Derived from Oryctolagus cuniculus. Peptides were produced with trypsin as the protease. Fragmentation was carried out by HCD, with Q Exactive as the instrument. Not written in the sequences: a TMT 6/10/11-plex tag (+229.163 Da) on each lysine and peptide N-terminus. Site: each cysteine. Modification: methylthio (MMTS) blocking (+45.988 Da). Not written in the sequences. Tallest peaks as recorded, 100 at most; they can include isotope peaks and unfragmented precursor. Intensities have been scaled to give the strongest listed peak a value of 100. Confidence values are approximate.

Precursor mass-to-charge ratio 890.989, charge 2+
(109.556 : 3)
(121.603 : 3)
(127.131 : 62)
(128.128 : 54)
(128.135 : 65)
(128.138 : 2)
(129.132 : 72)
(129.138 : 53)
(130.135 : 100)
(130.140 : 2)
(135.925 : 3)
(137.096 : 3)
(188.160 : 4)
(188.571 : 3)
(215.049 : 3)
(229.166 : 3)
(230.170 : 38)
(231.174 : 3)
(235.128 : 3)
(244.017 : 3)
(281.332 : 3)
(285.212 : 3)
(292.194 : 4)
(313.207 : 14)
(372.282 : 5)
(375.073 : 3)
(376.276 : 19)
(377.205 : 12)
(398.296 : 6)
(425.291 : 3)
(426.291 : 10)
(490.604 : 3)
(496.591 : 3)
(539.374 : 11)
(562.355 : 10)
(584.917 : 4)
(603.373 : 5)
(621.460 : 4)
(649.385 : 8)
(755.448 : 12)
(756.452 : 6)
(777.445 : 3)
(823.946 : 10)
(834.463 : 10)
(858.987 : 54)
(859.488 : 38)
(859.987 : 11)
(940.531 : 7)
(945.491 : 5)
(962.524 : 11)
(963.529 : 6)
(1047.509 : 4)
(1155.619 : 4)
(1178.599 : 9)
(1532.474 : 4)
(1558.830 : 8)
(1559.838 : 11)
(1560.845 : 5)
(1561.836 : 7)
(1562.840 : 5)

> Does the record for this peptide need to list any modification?
Yes (oxidation on M1).

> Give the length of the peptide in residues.
It has 11 residues.

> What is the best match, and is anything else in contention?
M[+15.9949]LLTDQGQSWK (99%)

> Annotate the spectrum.
y1 +K (376.276), y2 +W (562.355), y3 +S (649.385), y4 +Q (777.445), y5 +G (834.463), y6 +Q (962.524), y8 +TD (1178.599), b1 +M[+15.9949] (377.205), b3 +LL (603.373), y6-NH3 (945.491), b2-CH4SO (426.291), b3-CH4SO (539.374), b5-CH4SO (755.448), b7-CH4SO (940.531), b9-CH4SO (1155.619), prec-CH4SO++ (858.987), intact tag (230.170), tag reporter (127.131), tag reporter (128.128), tag reporter (128.135), tag reporter (128.138), tag reporter (129.132), tag reporter (129.138), tag reporter (130.135), tag reporter (130.140), intact tag iso1 (231.174), b5-CH4SO iso1 (756.452), prec-CH4SO++ iso1 (859.488), prec-CH4SO++ iso2 (859.987), y6 iso1 (963.529)

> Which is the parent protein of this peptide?
glutathione transferase (GSTP1, G1U9R0), residues 246 to 256.

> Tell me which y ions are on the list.
y1, y2, y3, y4, y5, y6 and y8.

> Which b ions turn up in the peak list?
b1 and b3.